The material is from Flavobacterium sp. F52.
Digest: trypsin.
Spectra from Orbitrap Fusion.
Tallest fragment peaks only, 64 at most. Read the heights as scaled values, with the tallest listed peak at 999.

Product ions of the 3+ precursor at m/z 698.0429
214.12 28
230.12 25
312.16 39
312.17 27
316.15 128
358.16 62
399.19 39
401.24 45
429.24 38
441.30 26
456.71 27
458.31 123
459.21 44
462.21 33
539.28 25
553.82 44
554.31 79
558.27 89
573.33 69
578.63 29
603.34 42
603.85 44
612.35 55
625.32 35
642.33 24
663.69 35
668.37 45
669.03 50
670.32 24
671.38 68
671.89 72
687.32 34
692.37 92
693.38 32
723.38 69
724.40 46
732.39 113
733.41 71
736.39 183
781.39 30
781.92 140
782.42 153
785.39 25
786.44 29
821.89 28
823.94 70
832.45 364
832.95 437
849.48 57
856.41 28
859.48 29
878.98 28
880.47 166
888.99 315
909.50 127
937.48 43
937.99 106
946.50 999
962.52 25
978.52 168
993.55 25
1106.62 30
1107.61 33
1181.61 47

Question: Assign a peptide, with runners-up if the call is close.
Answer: SIDLTVEEVKELYDLGIR [high, 99%]

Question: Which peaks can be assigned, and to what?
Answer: b_3 316.15; internal-VEE 358.16; a_4 401.24; b_4 429.24; y_4 458.31; internal-TVEE 459.21; y_9^2 553.82; y_5 573.33; y_10^2 603.34; y_10^2 M+1 603.85; y_17^3 669.03; p-17^3 692.37; y_12-18^2 723.38; y_12^2 732.39; y_6 736.39; y_13^2 781.92; y_13^2 M+1 782.42; y_14-17^2 823.94; y_14^2 832.45; y_14^2 M+1 832.95; y_7 849.48; y_15-17^2 880.47; y_15^2 888.99; y_16-18^2 937.48; y_16-17^2 937.99; y_16^2 946.50; y_8 978.52; y_9 1106.62